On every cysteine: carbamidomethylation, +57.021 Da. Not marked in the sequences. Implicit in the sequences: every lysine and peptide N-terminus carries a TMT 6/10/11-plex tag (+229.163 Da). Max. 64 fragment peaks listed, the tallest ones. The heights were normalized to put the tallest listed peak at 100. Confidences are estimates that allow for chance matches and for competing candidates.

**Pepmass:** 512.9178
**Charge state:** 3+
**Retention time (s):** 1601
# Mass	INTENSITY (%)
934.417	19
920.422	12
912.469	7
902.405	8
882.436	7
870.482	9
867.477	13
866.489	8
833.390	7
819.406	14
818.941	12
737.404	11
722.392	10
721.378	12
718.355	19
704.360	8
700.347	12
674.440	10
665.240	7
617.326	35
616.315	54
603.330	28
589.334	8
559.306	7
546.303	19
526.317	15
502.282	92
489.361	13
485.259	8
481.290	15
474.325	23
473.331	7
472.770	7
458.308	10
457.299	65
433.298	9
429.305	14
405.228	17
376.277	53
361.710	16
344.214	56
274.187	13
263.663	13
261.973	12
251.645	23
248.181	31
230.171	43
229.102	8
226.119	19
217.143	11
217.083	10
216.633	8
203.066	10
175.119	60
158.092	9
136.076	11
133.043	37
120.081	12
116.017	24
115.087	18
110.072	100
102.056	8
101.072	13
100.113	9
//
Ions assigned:
mz,ion
133.043,imm. C(cam)
158.092,y1-NH3+
175.119,y1+
203.066,internal SD
217.083,internal DT
229.102,internal PM
230.171,whole tag
251.645,y4++
274.187,y2+
344.214,b1+
405.228,y3+
429.305,a2+
457.299,b2+
485.259,y4-NH3+
502.282,y4+
589.334,a3+
603.330,y5+
617.326,b3+
700.347,y6-H2O+
704.360,b4+
718.355,y6+
833.390,y7+
902.405,y8-H2O+
920.422,y8+
934.417,b6+
Assignment: NLCSDDTPMVR
Confidence: confident
Modifications: only the fixed ones; Matched intensity: 49%; Backbone bonds with an ion: 10 of 10; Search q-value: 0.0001; Protein match: Protein phosphatase 2 scaffold subunit A alpha (Ppp2r1a, A0ABK0M661); Species: Rattus norvegicus; Precursor neutral mass: 1535.732 Da

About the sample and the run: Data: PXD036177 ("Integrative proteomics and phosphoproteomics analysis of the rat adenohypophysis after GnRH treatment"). The origin of the sample is Rattus norvegicus. Protease used: trypsin. The fragmentation method was HCD, and the measurements were made on Q Exactive HF.